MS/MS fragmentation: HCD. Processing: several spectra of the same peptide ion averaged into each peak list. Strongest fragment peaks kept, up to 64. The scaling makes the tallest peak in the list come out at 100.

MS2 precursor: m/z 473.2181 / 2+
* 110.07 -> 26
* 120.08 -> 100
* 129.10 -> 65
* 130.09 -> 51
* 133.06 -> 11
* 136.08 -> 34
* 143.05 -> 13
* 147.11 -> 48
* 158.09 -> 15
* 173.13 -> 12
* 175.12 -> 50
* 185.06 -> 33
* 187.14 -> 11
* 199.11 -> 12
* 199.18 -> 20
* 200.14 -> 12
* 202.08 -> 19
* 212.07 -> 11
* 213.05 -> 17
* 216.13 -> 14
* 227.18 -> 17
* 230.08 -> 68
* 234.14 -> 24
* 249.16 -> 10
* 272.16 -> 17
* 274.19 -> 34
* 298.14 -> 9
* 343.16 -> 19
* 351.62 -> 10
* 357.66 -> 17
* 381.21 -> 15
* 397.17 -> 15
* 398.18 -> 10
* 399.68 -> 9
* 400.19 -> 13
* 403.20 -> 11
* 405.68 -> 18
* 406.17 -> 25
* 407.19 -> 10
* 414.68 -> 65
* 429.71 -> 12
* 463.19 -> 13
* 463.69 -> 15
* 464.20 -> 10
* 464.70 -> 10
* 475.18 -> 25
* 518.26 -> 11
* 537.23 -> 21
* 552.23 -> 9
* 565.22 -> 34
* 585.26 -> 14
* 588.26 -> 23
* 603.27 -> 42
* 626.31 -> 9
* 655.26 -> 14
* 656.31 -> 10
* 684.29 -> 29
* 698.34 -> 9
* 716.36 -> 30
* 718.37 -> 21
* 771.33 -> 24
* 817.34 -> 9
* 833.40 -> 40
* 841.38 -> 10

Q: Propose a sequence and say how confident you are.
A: DNLAEFSK, carrying a sodium ion in place of a proton (+21.982 Da) at an undetermined site
Certainty: confident, 99%

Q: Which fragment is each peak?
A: 147.11: y1; 234.14: y2; 381.21: y3; 603.27: y5; 716.36: y6; 230.08: b2; 343.16: b3; 565.22: b5; 129.10: y1-H2O; 130.09: y1-NH3; 216.13: y2-H2O; 585.26: y5-H2O; 698.34: y6-H2O; 407.19: y7-NH3++; 212.07: b2-H2O; 213.05: b2-NH3; 397.17: b4-NH3; 202.08: a2; 537.23: a5; 464.70: prec-NH3++; 120.08: immonium F

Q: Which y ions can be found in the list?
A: y1, y2, y3, y5 and y6.

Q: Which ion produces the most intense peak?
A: The peak at m/z 120.08 is the ion immonium F, which here means the immonium ion of phenylalanine.